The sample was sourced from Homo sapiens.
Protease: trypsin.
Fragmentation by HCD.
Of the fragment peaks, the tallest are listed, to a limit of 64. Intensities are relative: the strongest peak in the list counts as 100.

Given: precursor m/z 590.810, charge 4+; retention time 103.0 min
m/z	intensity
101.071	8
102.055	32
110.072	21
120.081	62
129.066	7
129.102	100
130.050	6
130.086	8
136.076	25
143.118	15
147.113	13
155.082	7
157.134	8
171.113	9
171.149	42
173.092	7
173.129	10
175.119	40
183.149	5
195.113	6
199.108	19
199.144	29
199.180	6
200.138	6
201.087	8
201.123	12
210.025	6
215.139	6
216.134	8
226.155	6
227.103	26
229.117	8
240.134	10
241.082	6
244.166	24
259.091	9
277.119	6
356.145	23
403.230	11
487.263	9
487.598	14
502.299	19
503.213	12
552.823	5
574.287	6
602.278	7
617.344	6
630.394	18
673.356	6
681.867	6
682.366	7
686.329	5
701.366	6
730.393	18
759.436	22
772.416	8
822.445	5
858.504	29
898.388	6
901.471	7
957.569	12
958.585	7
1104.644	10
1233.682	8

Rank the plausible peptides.
SKKVEEAEPEEFVVEKVLDR
Match probability: 90%

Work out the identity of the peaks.
mz,ion
102.055,imm E
120.081,imm F
175.119,y1
199.108,b2-NH3
216.134,b2
356.145,int EPE
403.230,y3
487.263,y12+++
487.598,y12+++ isotope
502.299,y4
503.213,int PEEF
552.823,y9++
602.278,int PEEFV
617.344,y10++
630.394,y5
673.356,y11-NH3++
681.867,y11++
682.366,y11++ isotope
730.393,y12++
759.436,y6
772.416,b7
858.504,y7
901.471,b8
957.569,y8
1104.644,y9
1233.682,y10